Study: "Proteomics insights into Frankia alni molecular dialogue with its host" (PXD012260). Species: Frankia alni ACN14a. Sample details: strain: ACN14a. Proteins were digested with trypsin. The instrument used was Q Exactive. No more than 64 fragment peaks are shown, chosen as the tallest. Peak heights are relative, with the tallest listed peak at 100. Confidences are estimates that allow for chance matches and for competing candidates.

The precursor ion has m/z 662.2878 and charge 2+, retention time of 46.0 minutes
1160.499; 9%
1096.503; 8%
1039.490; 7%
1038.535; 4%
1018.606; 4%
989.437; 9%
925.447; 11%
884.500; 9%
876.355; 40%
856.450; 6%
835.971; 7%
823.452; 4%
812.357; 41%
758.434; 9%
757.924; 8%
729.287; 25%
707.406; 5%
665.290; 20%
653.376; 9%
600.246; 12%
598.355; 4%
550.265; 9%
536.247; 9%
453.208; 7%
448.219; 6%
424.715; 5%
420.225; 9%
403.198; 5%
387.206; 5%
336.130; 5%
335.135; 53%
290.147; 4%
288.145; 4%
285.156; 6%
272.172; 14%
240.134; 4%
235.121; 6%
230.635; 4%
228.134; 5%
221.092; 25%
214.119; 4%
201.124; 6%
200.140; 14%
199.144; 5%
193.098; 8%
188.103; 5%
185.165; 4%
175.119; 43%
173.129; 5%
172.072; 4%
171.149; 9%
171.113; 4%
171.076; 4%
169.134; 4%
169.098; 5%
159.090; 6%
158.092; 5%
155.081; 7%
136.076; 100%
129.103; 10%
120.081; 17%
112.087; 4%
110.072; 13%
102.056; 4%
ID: YGNLFEM(ox)YDR
Confidence: confident, 99%
Modifications: oxidation on M7
Formula: C59H82N14O19S
Theoretical neutral mass: 1322.5601 Da
Error: +0.7 ppm
Cleavages seen: 9 of 9
Order not shown by the fragments: none
Peaks accounted for: 102.06 = immonium E, 112.09 = immonium R-NH3, 120.08 = immonium F, 136.08 = immonium Y, 158.09 = y1-NH3, 172.07 = int GN, 175.12 = y1, 193.10 = a2, 200.14 = int NL-CO, 221.09 = b2, 228.13 = int NL, 285.16 = int GNL, 290.15 = y2, 335.14 = b3, 420.23 = a4, 448.22 = b4, 453.21 = y3, 536.25 = y4-CH4SO, 600.25 = y4, 665.29 = y5-CH4SO, 729.29 = y5, 812.36 = y6-CH4SO, 876.36 = y6, 925.45 = y7-CH4SO, 989.44 = y7, 1039.49 = y8-CH4SO, 1096.50 = y9-CH4SO, 1160.50 = y9